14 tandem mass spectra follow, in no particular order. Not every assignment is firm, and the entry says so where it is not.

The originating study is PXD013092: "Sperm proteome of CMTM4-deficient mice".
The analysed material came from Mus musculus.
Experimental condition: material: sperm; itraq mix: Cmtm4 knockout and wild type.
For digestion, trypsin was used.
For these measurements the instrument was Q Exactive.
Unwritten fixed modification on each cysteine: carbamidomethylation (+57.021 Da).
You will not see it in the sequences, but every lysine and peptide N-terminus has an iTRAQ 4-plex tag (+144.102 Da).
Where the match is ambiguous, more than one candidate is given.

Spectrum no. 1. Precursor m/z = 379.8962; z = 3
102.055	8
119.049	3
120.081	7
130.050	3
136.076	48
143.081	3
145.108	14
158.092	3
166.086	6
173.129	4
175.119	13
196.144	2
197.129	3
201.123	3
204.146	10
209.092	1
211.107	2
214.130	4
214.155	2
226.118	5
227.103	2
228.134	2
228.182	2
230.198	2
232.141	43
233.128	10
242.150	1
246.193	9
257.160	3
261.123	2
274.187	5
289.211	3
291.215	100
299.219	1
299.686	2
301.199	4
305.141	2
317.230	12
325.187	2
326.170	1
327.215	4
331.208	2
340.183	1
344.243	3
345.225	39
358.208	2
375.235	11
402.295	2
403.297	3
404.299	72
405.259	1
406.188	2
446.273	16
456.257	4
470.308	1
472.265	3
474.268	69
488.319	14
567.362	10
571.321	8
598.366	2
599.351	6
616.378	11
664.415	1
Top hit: SIEPYLK
Confidence: 99%
Theoretical neutral mass: 1136.6685 Da
Interpreted peaks: 102.055 -> imm E, 136.076 -> imm Y, 145.108 -> cleaved tag, 204.146 -> a1, 209.092 -> internal EP-H2O, 227.103 -> internal EP, 232.141 -> b1, 233.128 -> internal PY-CO, 261.123 -> internal PY, 274.187 -> y1-NH3, 291.215 -> y1, 317.230 -> a2, 327.215 -> b2-H2O, 345.225 -> b2, 404.299 -> y2, 446.273 -> a3, 456.257 -> b3-H2O, 474.268 -> b3, 567.362 -> y3, 571.321 -> b4, 664.415 -> y4

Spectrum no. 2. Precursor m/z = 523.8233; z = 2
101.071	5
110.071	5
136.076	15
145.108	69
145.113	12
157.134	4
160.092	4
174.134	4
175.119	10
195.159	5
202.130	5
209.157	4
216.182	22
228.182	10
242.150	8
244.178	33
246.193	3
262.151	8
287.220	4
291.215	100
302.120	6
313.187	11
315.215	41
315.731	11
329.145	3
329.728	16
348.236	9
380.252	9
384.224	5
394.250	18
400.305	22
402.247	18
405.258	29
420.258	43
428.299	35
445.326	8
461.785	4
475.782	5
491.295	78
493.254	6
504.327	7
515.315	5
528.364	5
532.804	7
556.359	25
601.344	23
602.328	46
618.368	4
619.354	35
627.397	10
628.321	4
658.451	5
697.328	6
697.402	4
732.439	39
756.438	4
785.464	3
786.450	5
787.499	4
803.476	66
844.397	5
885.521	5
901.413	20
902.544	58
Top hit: VALQAEK
Confidence: 99%
Theoretical neutral mass: 1045.6375 Da
Interpreted peaks: 101.071 -> imm Q, 145.108 -> cleaved tag, 216.182 -> a1, 242.150 -> internal LQ, 244.178 -> b1, 287.220 -> a2, 291.215 -> y1, 313.187 -> internal ALQ, 315.215 -> b2, 329.145 -> internal QAE, 384.224 -> internal ALQA, 400.305 -> a3, 402.247 -> y2-H2O, 420.258 -> y2, 428.299 -> b3, 491.295 -> y3, 515.315 -> precursor-NH3(2+), 528.364 -> a4, 556.359 -> b4, 601.344 -> y4-H2O, 602.328 -> y4-NH3, 619.354 -> y4, 627.397 -> b5, 732.439 -> y5, 756.438 -> b6, 785.464 -> y6-H2O, 786.450 -> y6-NH3, 803.476 -> y6

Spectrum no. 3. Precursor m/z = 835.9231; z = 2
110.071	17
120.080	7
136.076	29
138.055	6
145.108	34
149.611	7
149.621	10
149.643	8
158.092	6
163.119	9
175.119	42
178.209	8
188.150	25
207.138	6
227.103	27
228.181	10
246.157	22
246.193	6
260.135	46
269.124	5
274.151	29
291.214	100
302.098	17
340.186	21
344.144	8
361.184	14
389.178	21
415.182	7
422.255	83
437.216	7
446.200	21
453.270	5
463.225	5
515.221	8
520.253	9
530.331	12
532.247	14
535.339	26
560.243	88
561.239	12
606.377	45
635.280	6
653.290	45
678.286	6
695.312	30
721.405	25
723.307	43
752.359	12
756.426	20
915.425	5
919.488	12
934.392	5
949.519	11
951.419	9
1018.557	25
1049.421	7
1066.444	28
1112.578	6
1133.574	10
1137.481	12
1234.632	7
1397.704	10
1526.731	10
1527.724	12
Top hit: EYTDVYPEIIER
Confidence: 99%
Theoretical neutral mass: 1669.8321 Da
Interpreted peaks: 136.076 -> imm Y, 145.108 -> cleaved tag, 158.092 -> y1-NH3, 175.119 -> y1, 246.157 -> a1, 274.151 -> b1, 340.186 -> internal PEI, 437.216 -> b2, 453.270 -> internal PEII, 520.253 -> b3-H2O, 530.331 -> y4, 635.280 -> b4-H2O, 653.290 -> b4, 752.359 -> b5, 756.426 -> y6, 915.425 -> b6, 919.488 -> y7, 1018.557 -> y8, 1133.574 -> y9, 1234.632 -> y10, 1397.704 -> y11

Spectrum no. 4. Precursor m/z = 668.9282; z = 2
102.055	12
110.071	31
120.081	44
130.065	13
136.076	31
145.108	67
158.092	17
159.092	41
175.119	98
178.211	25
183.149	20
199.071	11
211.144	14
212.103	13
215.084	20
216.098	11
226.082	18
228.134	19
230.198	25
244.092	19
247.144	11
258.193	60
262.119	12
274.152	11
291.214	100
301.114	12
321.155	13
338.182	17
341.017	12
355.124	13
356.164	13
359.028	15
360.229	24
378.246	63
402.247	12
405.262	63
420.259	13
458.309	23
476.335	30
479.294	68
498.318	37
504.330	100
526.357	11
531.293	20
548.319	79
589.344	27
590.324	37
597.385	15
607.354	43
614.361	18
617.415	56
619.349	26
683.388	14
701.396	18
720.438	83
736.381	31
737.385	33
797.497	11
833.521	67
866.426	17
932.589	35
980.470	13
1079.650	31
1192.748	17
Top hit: LFVLLQTSK
Confidence: 99%
Theoretical neutral mass: 1335.8370 Da
Interpreted peaks: 120.081 -> imm F, 145.108 -> cleaved tag, 230.198 -> a1, 247.144 -> internal FV, 258.193 -> b1, 291.214 -> y1, 360.229 -> internal FVL, 378.246 -> y2, 405.262 -> b2, 476.335 -> a3, 479.294 -> y3, 504.330 -> b3, 589.344 -> y4-H2O, 590.324 -> y4-NH3, 607.354 -> y4, 617.415 -> b4, 720.438 -> y5, 833.521 -> y6, 932.589 -> y7, 1079.650 -> y8

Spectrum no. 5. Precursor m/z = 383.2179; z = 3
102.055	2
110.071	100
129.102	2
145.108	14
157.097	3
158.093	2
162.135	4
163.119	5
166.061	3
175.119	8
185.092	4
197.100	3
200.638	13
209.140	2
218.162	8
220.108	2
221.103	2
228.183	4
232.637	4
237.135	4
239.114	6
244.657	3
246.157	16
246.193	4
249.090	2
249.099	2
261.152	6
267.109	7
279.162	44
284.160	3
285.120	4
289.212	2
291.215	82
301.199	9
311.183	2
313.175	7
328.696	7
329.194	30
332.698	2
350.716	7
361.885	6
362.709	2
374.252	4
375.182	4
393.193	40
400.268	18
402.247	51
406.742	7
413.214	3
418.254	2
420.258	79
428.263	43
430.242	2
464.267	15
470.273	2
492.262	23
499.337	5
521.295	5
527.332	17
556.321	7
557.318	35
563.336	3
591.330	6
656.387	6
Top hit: TM[Oxidation]VVHEK
Confidence: 99%
Theoretical neutral mass: 1146.6311 Da
Interpreted peaks: 102.055 -> imm E, 110.071 -> imm H, 145.108 -> cleaved tag, 209.140 -> internal VH-CO, 218.162 -> a1, 237.135 -> internal VH, 239.114 -> internal HE-CO, 246.157 -> b1, 249.099 -> internal HE-H2O, 267.109 -> internal HE, 279.162 -> y3(2+), 291.215 -> y1, 328.696 -> y4(2+), 329.194 -> b2-CH4SO, 361.885 -> precursor-CH4SO(3+), 375.182 -> b2-H2O, 393.193 -> b2, 402.247 -> y2-H2O, 420.258 -> y2, 428.263 -> b3-CH4SO, 464.267 -> a3, 492.262 -> b3, 527.332 -> b4-CH4SO, 557.318 -> y3, 563.336 -> a4, 591.330 -> b4, 656.387 -> y4

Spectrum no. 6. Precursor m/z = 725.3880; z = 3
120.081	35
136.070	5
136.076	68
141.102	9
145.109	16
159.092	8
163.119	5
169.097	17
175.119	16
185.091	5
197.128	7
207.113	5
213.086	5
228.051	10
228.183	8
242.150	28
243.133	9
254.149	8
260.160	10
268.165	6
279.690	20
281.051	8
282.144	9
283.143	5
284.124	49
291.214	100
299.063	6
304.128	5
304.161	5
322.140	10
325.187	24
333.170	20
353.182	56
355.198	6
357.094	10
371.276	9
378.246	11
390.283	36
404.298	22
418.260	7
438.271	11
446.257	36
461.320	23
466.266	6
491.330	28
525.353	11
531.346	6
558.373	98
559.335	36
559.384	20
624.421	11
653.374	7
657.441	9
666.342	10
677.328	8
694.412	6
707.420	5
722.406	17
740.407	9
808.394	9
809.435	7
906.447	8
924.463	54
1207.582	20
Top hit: GMILYSDPADYFVPAVK
Confidence: 99%
Theoretical neutral mass: 2173.1373 Da
Interpreted peaks: 120.081 -> imm F, 136.076 -> imm Y, 141.102 -> internal PA-CO, 145.109 -> cleaved tag, 169.097 -> internal PA, 185.091 -> internal DP-CO, 197.128 -> internal VP, 213.086 -> internal DP, 268.165 -> internal VPA, 279.690 -> y4(2+), 284.124 -> internal DPA, 291.214 -> y1, 333.170 -> b2, 390.283 -> y2, 418.260 -> a3, 446.257 -> b3, 461.320 -> y3, 531.346 -> a4, 558.373 -> y4, 559.335 -> b4, 657.441 -> y5, 694.412 -> a5, 722.406 -> b5, 809.435 -> b6, 906.447 -> b7-H2O, 924.463 -> b7, 1207.582 -> b10

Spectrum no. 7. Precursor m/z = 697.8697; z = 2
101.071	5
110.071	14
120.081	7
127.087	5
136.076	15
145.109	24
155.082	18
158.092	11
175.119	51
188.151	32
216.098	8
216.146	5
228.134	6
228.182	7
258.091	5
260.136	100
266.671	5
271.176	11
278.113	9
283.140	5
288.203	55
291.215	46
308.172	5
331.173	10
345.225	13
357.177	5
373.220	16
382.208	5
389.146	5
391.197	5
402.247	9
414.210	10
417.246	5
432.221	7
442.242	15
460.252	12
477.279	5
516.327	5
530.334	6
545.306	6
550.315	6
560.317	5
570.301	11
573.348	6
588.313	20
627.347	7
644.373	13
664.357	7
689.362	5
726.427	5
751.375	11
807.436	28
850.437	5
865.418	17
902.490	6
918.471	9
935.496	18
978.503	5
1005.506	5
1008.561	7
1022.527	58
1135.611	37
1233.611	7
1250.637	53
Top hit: DISQYNLEIR
Confidence: 99%
Theoretical neutral mass: 1393.7323 Da
Interpreted peaks: 101.071 -> imm Q, 136.076 -> imm Y, 145.109 -> cleaved tag, 158.092 -> y1-NH3, 175.119 -> y1, 216.098 -> internal SQ, 228.134 -> internal NL, 260.136 -> b1, 271.176 -> y2-NH3, 278.113 -> internal YN, 288.203 -> y2, 345.225 -> a2, 357.177 -> internal NLE, 373.220 -> b2, 391.197 -> internal YNL, 417.246 -> y3, 442.242 -> b3-H2O, 460.252 -> b3, 530.334 -> y4, 560.317 -> a4, 570.301 -> b4-H2O, 588.313 -> b4, 627.347 -> y5-NH3, 644.373 -> y5, 689.362 -> precursor-NH3(2+), 751.375 -> b5, 807.436 -> y6, 865.418 -> b6, 918.471 -> y7-NH3, 935.496 -> y7, 978.503 -> b7, 1005.506 -> y8-NH3, 1022.527 -> y8, 1135.611 -> y9

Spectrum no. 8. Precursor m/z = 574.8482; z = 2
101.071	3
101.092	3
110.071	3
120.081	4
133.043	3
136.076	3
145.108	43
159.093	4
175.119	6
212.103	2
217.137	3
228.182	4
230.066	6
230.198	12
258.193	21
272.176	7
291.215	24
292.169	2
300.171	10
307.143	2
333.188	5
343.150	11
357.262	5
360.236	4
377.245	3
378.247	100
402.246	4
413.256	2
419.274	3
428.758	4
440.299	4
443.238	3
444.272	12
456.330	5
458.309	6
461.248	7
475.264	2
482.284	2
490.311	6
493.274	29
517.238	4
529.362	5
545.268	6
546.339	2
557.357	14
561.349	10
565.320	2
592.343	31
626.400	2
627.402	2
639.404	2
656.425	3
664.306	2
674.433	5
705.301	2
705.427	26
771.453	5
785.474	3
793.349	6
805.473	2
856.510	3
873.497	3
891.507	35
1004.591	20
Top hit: IWLVDSK
Confidence: 99%
Theoretical neutral mass: 1147.6845 Da
Interpreted peaks: 145.108 -> cleaved tag, 159.093 -> imm W, 230.198 -> a1, 258.193 -> b1, 272.176 -> internal WL-CO, 291.215 -> y1, 300.171 -> internal WL, 360.236 -> y2-H2O, 378.247 -> y2, 444.272 -> b2, 475.264 -> y3-H2O, 493.274 -> y3, 529.362 -> a3, 557.357 -> b3, 592.343 -> y4, 656.425 -> b4, 705.427 -> y5, 771.453 -> b5, 873.497 -> y6-H2O, 891.507 -> y6

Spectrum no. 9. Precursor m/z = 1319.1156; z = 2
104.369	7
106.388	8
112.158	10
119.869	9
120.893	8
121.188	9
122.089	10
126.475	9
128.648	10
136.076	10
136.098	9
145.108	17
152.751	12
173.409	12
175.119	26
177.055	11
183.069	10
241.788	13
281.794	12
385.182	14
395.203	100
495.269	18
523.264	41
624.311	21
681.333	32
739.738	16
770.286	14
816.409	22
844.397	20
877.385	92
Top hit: YSQTGYLSSSNIISDGFYDYGR
Confidence: 90%
Theoretical neutral mass: 2636.2153 Da
Interpreted peaks: 136.076 -> imm Y, 145.108 -> cleaved tag, 175.119 -> y1, 395.203 -> b2, 495.269 -> a3, 523.264 -> b3, 624.311 -> b4, 681.333 -> b5, 844.397 -> b6, 877.385 -> y7

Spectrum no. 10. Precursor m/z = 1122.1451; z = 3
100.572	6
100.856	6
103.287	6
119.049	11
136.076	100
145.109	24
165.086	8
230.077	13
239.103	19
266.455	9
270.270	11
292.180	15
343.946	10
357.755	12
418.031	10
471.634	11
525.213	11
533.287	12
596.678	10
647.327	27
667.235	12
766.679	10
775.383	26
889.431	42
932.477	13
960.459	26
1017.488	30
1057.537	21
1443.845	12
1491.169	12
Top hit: FPSGNQGGAGPSQGSGGGTGGSVYTEDNDDDLYG
Confidence: 60%
Interpreted peaks: 136.076 -> imm Y, 145.109 -> cleaved tag, 230.077 -> internal DN, 239.103 -> y2, 292.180 -> b1, 533.287 -> b4, 647.327 -> b5, 775.383 -> b6, 889.431 -> b8, 932.477 -> a9, 960.459 -> b9, 1017.488 -> b10

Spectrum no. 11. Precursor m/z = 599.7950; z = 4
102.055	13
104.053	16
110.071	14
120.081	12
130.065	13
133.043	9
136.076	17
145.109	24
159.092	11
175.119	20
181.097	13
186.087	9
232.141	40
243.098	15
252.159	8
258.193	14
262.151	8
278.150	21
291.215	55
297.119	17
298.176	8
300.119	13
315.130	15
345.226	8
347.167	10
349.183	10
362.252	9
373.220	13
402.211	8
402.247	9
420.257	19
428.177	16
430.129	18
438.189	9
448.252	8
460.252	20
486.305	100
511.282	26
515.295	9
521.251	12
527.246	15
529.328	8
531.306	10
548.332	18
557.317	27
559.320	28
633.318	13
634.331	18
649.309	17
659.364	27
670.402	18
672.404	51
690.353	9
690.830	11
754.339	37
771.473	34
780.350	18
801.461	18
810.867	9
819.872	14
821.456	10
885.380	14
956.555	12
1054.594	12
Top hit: LSWQVEEDEDKDWVSSR
Confidence: 99%
Theoretical neutral mass: 2395.1536 Da
Interpreted peaks: 102.055 -> imm E, 145.109 -> cleaved tag, 159.092 -> imm W, 175.119 -> y1, 258.193 -> b1, 262.151 -> y2, 345.226 -> b2, 349.183 -> y3, 448.252 -> y4, 511.282 -> y7(2+), 531.306 -> b3, 633.318 -> y9(2+), 634.331 -> y5, 659.364 -> b4, 690.830 -> y10(2+), 810.867 -> y12-H2O(2+), 819.872 -> y12(2+)

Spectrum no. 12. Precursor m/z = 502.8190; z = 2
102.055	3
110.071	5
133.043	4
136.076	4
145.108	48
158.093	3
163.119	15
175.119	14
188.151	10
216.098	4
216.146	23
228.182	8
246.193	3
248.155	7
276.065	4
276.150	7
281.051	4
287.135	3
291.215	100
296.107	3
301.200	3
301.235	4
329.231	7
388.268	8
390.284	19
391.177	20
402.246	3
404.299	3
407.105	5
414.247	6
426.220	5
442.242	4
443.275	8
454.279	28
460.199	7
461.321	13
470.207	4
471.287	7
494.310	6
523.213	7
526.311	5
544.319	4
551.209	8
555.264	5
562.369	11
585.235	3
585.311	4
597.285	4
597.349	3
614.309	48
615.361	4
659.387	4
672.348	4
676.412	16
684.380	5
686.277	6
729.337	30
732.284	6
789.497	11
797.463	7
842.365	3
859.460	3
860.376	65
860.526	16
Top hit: AINTAVK
Confidence: 99%
Theoretical neutral mass: 1003.6270 Da
Interpreted peaks: 145.108 -> cleaved tag, 188.151 -> a1, 216.146 -> b1, 287.135 -> internal NTA, 291.215 -> y1, 301.235 -> a2, 329.231 -> b2, 390.284 -> y2, 443.275 -> b3, 461.321 -> y3, 494.310 -> precursor-NH3(2+), 526.311 -> b4-H2O, 544.319 -> b4, 562.369 -> y4, 597.349 -> b5-H2O, 615.361 -> b5, 659.387 -> y5-NH3, 676.412 -> y5, 789.497 -> y6

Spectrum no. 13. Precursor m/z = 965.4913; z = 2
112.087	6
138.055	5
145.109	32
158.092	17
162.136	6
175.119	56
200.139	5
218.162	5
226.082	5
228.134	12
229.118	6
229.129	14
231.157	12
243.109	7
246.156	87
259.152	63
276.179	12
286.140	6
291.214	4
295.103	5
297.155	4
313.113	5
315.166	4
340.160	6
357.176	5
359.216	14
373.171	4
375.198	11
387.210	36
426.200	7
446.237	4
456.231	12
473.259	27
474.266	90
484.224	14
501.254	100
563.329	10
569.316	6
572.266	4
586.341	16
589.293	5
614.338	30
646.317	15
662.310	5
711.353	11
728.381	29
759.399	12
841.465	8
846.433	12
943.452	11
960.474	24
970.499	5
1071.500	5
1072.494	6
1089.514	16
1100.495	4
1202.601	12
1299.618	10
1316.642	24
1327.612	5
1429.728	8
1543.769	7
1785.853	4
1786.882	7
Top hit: NQNINLENSLGDVEAR
Confidence: 99%
Theoretical neutral mass: 1928.9674 Da
Interpreted peaks: 112.087 -> imm R-NH3, 145.109 -> cleaved tag, 158.092 -> y1-NH3, 175.119 -> y1, 200.139 -> internal NI-CO, 228.134 -> internal NI, 229.118 -> internal VE, 229.129 -> y2-NH3, 231.157 -> a1, 243.109 -> internal QN, 246.156 -> y2, 259.152 -> b1, 286.140 -> internal LGD, 297.155 -> internal NSL-H2O, 315.166 -> internal NSL, 357.176 -> internal NLE, 359.216 -> a2, 373.171 -> internal SLGD, 375.198 -> y3, 387.210 -> b2, 473.259 -> a3, 474.266 -> y4, 484.224 -> b3-NH3, 501.254 -> b3, 572.266 -> y5-NH3, 586.341 -> a4, 589.293 -> y5, 614.338 -> b4, 646.317 -> y6, 711.353 -> b5-NH3, 728.381 -> b5, 759.399 -> y7, 841.465 -> b6, 846.433 -> y8, 943.452 -> y9-NH3, 960.474 -> y9, 970.499 -> b7, 1071.500 -> y10-H2O, 1072.494 -> y10-NH3, 1089.514 -> y10, 1202.601 -> y11, 1299.618 -> y12-NH3, 1316.642 -> y12, 1429.728 -> y13, 1543.769 -> y14

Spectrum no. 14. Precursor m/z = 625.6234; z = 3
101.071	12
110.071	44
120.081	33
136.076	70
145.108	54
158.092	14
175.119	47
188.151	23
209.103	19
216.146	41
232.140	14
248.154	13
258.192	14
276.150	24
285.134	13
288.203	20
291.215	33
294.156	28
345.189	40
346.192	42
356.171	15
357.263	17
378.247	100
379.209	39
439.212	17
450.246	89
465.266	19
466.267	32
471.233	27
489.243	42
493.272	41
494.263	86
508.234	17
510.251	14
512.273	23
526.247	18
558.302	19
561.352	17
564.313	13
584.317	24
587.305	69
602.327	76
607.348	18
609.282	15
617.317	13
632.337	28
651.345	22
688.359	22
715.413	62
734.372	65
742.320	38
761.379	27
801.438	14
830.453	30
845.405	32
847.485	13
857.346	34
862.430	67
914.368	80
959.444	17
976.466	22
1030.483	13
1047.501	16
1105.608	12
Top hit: MYSTDDGVQFHAFGR
Confidence: 99%
Theoretical neutral mass: 1873.8539 Da
Interpreted peaks: 101.071 -> imm Q, 110.071 -> imm H, 120.081 -> imm F, 136.076 -> imm Y, 145.108 -> cleaved tag, 158.092 -> y1-NH3, 175.119 -> y1, 209.103 -> internal HA, 232.140 -> y2, 248.154 -> a1, 276.150 -> b1, 285.134 -> internal FH, 294.156 -> y5(2+), 356.171 -> internal FHA, 379.209 -> y3, 439.212 -> b2, 450.246 -> y4, 508.234 -> b3-H2O, 526.247 -> b3, 587.305 -> y5, 609.282 -> b4-H2O, 734.372 -> y6, 742.320 -> b5, 845.405 -> y7-NH3, 857.346 -> b6, 862.430 -> y7, 914.368 -> b7